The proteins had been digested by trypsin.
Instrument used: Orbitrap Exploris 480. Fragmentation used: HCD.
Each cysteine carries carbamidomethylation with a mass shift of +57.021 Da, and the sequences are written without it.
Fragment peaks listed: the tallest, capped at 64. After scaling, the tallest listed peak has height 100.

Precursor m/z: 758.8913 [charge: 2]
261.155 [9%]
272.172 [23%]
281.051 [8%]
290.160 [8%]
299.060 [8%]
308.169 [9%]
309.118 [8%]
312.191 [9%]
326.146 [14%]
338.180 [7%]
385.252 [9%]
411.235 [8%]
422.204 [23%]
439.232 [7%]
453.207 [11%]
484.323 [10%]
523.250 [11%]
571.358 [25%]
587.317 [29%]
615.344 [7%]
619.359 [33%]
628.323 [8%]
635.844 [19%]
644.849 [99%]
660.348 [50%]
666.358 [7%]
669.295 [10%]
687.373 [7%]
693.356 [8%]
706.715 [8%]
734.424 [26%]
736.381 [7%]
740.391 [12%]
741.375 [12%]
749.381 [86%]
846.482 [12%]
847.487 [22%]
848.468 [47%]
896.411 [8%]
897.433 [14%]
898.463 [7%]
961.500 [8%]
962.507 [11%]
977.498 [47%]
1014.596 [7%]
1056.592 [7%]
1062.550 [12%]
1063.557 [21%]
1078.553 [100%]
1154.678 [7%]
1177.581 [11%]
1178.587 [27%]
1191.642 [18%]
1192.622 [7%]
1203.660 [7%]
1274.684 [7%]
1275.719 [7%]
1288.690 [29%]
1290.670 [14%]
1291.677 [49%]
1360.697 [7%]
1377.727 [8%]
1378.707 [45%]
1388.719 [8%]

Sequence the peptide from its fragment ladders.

Precursor record: m/z 758.8913 | charge 2+ | neutral mass 1515.768 Da.

With water plus a proton (19.018) as the starting point, the y ladder from the C-terminus reads:
y2 272.172: +253.154 = possibly P + R
y3 385.252: +113.080 = L/I
y4 484.323: +99.071 = V
y5 571.358: +87.035 = S
y6 734.424: +163.066 = Y
y7 848.468: +114.044 = N
y8 977.498: +129.030 = E
y9 1078.553: +101.055 = T
y10 1191.642: +113.089 = L/I
y11 1288.690: +97.048 = P
From the last y ion to the whole peptide (MH+): 228.09 = possibly M + P, or N + N

In the b series, reading runs from the N-terminus and begins at a proton (1.007):
b(n) 326.146: +325.139 = a stretch of undetermined residues
b(n) 439.232: +113.086 = L/I

From these steps alone: (228.09 Da)PLTENYSVL(253.154 Da). L stands for leucine or isoleucine, which have the same mass.

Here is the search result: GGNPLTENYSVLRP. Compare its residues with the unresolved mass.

Gap 228.09 -> GGN (228.086)
Gap 253.154 -> RP (253.154)
Total: 1515.768 Da calculated, 1515.768 Da from the precursor.

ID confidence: 99%
Fragment matches: y2 at 272.172, b4-NH3 at 309.118, int(PLT) at 312.191, b4 at 326.146, y3 at 385.252, a5 at 411.235, b5-NH3 at 422.204, b5 at 439.232, y4 at 484.323, b6-NH3 at 523.250, y5 at 571.358, y10-H2O²⁺ at 587.317, y11-H2O²⁺ at 635.844, y11²⁺ at 644.849, y12-NH3²⁺ at 693.356, y6 at 734.424, y7 at 848.468, y8 at 977.498, y9 at 1078.553, y10 at 1191.642, y11 at 1288.690